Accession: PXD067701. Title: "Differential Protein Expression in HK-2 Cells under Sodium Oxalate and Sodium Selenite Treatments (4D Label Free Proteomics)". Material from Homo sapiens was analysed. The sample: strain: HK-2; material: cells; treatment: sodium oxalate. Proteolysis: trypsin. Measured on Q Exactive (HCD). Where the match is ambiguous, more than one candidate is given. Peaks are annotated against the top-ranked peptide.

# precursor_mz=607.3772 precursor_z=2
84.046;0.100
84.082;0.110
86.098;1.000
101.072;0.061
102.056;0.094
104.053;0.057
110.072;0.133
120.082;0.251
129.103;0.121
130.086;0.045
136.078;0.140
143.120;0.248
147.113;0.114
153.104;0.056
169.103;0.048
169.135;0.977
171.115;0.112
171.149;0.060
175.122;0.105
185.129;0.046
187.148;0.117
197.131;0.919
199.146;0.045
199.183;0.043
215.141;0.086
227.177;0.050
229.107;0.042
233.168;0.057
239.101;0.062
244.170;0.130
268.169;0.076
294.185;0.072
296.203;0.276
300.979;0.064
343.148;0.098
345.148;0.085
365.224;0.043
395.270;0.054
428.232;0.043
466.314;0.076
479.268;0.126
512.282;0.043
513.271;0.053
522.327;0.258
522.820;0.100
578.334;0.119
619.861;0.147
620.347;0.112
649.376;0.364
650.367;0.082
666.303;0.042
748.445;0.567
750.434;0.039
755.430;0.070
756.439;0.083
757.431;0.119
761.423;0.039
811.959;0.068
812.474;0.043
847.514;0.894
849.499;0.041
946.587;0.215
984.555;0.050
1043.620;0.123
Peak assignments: y1 at 147.11, y2 at 294.19, y3 at 365.22, y4 at 479.27, y5 at 578.33, y6 at 649.38, y7 at 748.45, y8 at 847.51, y9 at 946.59, y10++ at 522.33, b2 at 171.12, b3 at 268.17, y1-H2O at 129.10, y1-NH3 at 130.09, b2-H2O at 153.10, a2 at 143.12, int. PV-CO at 169.14, int. VV-CO at 171.15, int. PV at 197.13, int. VV at 199.15, int. PVV at 296.20, int. PVVV at 395.27, imm. K-NH3 at 84.08, imm. L/I at 86.10, imm. F at 120.08
Peptide: GIPVVVAVNAFK [very high, 99%]
PTMs: none; Elemental formula: C58H96N14O14; Calculated mass: 1212.7230 Da; Mass error: +13.8 ppm; Cleavages seen: 10 of 11; Organism: Homo sapiens; Residues whose order the peaks leave open: G1-I2